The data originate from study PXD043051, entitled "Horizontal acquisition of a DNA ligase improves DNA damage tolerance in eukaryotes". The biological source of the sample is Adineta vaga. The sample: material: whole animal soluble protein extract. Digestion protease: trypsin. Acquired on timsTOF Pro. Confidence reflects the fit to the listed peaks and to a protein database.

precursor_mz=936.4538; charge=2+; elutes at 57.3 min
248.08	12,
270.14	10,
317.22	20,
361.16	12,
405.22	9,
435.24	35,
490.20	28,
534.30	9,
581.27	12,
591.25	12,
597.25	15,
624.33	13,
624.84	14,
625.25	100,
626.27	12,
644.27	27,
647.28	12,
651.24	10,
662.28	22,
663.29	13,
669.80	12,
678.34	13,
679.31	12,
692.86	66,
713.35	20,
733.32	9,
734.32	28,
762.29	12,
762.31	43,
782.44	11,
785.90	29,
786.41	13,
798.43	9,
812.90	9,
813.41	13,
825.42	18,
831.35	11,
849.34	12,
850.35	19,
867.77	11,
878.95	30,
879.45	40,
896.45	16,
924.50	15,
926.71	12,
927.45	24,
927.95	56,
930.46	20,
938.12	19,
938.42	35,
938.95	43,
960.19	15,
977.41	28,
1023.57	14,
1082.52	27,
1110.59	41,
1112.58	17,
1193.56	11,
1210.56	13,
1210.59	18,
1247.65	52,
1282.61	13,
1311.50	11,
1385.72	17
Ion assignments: 435.24 y3, 534.30 y4, 624.33 y10++, 624.84 y10++ isotope, 625.25 b4, 647.28 int WWHH, 669.80 b10++, 692.86 y11++, 734.32 a5, 762.31 b5, 785.90 y12++, 825.42 y6, 831.35 b6-H2O, 849.34 b6, 878.95 y13++, 879.45 y13++ isotope, 924.50 y7, 927.45 p-H2O++, 927.95 p-NH3++, 1023.57 y8, 1110.59 y9, 1210.56 b9, 1247.65 y10
Proposed peptide: DWWHHSVVYQVYPR
Confidence: 99%
Chemical formula: C90H118N24O21; Theoretical neutral mass: 1870.8903 Da; Mass error: +1.4 ppm; Bonds covered: 11 of 13; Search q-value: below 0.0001; Neutral mass: 1870.893 Da